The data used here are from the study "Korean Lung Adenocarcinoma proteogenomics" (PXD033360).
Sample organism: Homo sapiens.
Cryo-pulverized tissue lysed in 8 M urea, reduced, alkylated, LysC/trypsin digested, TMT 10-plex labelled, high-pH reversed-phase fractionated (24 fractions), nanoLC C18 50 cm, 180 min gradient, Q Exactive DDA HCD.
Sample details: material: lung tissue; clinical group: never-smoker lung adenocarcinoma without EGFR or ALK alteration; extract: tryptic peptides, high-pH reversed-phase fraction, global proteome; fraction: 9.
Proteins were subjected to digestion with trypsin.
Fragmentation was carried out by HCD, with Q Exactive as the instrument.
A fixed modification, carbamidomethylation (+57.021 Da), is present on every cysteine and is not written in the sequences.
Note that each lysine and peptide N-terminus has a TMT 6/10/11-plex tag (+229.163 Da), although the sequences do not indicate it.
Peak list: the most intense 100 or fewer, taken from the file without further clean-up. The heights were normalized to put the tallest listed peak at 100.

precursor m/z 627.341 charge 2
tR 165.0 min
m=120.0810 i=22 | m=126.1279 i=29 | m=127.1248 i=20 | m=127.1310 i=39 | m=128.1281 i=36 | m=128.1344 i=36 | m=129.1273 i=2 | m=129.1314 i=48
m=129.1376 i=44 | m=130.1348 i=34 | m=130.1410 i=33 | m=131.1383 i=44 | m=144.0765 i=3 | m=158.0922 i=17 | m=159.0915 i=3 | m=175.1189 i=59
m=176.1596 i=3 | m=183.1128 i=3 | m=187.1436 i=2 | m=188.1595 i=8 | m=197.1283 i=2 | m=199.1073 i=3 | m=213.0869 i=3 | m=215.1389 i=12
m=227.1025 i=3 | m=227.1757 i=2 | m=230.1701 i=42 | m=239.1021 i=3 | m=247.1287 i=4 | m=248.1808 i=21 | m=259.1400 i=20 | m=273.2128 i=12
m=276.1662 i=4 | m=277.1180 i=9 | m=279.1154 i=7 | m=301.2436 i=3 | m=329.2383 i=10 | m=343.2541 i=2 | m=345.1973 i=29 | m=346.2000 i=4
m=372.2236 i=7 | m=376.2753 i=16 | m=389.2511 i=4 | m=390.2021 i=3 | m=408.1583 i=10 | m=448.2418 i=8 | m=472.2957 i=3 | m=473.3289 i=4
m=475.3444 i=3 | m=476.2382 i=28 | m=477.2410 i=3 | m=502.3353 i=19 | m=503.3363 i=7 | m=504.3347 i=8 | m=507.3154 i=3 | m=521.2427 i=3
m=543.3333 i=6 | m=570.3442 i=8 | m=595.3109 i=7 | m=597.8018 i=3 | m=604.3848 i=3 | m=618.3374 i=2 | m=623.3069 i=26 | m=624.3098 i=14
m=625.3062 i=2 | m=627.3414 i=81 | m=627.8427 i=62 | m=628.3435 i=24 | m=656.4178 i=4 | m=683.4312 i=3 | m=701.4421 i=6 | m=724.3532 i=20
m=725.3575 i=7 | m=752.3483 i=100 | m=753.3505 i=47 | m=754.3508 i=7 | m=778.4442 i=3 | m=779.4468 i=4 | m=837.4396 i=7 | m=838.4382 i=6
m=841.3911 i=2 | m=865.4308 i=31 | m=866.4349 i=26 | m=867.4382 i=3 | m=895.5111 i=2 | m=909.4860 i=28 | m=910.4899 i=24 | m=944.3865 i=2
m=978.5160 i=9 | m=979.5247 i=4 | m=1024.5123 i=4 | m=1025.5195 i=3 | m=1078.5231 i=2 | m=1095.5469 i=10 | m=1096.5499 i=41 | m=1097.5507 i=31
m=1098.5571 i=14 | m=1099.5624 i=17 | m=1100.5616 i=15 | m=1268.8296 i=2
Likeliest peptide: DMFEILTR [99%]
Calculated monoisotopic mass: 1252.6688 Da
Matched intensity: 80%
Protein: Myotubularin (MTM1, Q13496)
Residues: 132-139
Protein's organism: Homo sapiens
Peak assignments:
ion	m/z
b4	752.3483
precursor^2	627.3414
precursor^2 isotope	627.8427
y1	175.1189
reporter ion	129.1314
b4 isotope	753.3505
reporter ion	129.1376
reporter ion	131.1383
tag ion	230.1701
reporter ion	127.1310
reporter ion	128.1281
reporter ion	128.1344
reporter ion	130.1348
reporter ion	130.1410
b5	865.4308
reporter ion	126.1279
b1	345.1973
b2	476.2382
y7	909.4860
b5 isotope	866.4349
b3	623.3069
y7 isotope	910.4899
precursor^2 2nd isotope	628.3435
imm F	120.0810
y2-17	259.1400
a4	724.3532
reporter ion	127.1248
y4	502.3353
y1-17	158.0922
b3 isotope	624.3098
LT internal	215.1389
MFE internal	408.1583
b6	978.5160
FE internal	277.1180
a2	448.2418
a3	595.3109
a4 isotope	725.3575
y4 isotope	503.3363
y3-17	372.2236
a5	837.4396
MF internal	279.1154
b4 2nd isotope	754.3508
a5 isotope	838.4382
b1 isotope	346.2000
y3	389.2511
y2	276.1662
b6 isotope	979.5247
MFEI internal	521.2427
y6	778.4442
b2 isotope	477.2410
b5 2nd isotope	867.4382
FEI internal	390.2021
LT-28 internal	187.1436
reporter ion	129.1273
LT-18 internal	197.1283
precursor-18^2	618.3374
IL internal	227.1757